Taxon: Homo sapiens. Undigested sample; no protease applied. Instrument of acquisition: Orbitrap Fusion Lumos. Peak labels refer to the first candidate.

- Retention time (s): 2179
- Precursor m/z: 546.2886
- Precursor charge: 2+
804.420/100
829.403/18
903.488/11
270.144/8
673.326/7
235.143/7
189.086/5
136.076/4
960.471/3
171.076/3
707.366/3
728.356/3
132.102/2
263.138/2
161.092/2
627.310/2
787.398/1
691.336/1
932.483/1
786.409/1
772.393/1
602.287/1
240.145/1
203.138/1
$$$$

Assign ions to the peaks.
y1	132.102
a2	161.092
b2-H2O	171.076
b2	189.086
y2	203.138
b3-H2O	270.144
int(PSRSSS)	602.287
y7	707.366
y8-H2O	786.409
y8-NH3	787.398
y8	804.420
y9	903.488
a10	932.483
b10	960.471

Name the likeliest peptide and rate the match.
TSVPSRSSSAL
ID confidence: 99%

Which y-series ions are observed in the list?
y1, y2, y7, y8 and y9.

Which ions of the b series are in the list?
b2 and b10.

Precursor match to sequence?
The m/z should be 546.2882 in theory, so the error is +0.7 ppm.